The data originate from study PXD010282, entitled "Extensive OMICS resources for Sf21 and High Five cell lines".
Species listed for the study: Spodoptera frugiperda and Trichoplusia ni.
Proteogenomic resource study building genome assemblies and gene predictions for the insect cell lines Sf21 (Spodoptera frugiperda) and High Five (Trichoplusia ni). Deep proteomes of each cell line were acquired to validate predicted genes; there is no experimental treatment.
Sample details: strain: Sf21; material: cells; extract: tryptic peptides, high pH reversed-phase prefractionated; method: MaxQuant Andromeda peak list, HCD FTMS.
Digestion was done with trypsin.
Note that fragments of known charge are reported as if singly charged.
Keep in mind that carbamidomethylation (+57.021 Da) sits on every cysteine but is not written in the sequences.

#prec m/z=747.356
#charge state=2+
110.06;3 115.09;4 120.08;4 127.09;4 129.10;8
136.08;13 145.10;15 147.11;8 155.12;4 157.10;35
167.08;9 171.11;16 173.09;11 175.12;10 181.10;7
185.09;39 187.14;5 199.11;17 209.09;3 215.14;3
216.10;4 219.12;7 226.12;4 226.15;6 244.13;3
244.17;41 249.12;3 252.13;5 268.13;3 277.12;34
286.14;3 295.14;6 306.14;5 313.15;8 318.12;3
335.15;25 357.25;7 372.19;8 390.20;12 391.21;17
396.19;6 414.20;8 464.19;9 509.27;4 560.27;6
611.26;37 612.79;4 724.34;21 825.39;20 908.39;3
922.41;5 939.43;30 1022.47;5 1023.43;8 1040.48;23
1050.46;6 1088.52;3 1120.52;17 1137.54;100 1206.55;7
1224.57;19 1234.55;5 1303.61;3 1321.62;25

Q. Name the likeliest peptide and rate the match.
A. ATPSPTNTIFECR (near certain)

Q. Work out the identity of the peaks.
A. 175.12: y1 | 335.15: y2 | 464.19: y3 | 611.26: y4 | 724.34: y5 | 825.39: y6 | 939.43: y7 | 1040.48: y8 | 1137.54: y9 | 1224.57: y10 | 612.79: y10++ | 1321.62: y11 | 173.09: b2 | 318.12: y2-NH3 | 922.41: y7-NH3 | 1022.47: y8-H2O | 1120.52: y9-NH3 | 560.27: y9-H2O++ | 1206.55: y10-H2O | 1303.61: y11-H2O | 252.13: b3-H2O | 145.10: a2 | 157.10: internal-PS-CO | 167.08: internal-PS-H2O | 171.11: internal-TP-CO | 181.10: internal-TP-H2O | 185.09: internal-PS | 187.14: internal-TI-CO | 199.11: internal-TP | 215.14: internal-TI | 216.10: internal-TN | 249.12: internal-FE-CO | 268.13: internal-TPS-H2O | 277.12: internal-FE | 286.14: internal-TPS | 295.14: internal-PTN-H2O | 313.15: internal-PTN | 372.19: internal-IFE-H2O | 390.20: internal-IFE | 414.20: internal-PTNT | 120.08: Imm-F

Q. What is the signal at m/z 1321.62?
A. The peak at m/z 1321.62 is the ion y11, which here means the last 11 residues (PSPTNTIFECR), charge 1+.